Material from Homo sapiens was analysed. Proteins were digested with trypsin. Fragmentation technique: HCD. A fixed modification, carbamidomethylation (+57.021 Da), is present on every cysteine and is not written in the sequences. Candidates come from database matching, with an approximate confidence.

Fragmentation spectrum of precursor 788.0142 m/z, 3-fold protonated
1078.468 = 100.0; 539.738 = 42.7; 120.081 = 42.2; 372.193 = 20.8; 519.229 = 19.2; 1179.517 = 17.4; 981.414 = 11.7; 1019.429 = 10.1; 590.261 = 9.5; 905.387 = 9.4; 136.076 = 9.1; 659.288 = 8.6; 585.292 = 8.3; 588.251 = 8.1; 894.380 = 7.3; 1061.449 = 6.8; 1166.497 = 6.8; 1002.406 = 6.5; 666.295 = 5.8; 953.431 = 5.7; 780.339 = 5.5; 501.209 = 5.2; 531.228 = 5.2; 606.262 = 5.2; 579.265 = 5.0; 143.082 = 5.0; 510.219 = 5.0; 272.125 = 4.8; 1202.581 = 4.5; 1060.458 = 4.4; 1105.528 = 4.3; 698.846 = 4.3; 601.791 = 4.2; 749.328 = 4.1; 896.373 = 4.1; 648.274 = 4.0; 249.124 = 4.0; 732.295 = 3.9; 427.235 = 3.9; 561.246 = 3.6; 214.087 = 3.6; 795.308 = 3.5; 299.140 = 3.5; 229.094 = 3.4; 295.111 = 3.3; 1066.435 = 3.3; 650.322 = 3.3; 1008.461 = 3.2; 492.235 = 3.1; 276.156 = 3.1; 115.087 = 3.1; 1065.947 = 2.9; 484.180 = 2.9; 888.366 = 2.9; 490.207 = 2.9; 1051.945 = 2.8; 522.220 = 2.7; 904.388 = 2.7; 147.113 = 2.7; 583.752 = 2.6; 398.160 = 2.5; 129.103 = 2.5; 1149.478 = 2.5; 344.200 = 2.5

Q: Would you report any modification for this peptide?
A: Yes, specifically oxidation on M4.

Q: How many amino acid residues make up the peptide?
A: Residues: 21.

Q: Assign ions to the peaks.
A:
147.113,y1
276.156,y2
492.235,y4
579.265,y5
666.295,y6
780.339,y7
894.380,y8
981.414,y9
1078.468,y10
539.738,y10(2+)
1179.517,y11
590.261,y11(2+)
129.103,y1-H2O
1060.458,y10-H2O
1061.449,y10-NH3
531.228,y10-NH3(2+)
1051.945,y19-H2O(2+)
372.193,b3-NH3
519.229,b4-NH3
606.262,b5-NH3
905.387,b8-NH3
1019.429,b9-NH3
1166.497,b10-NH3
229.094,internal-NN
249.124,internal-FT
295.111,internal-FM(ox)
490.207,internal-NNNF
120.081,immonium F

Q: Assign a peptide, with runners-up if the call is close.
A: QLFM(ox)SANNNFTPSNNSSSEEK
Est. probability: 0.99
Could also be: -

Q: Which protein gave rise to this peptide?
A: Cell growth regulator with RING finger domain protein 1 (CGRRF1, Q99675), residues 227 to 247.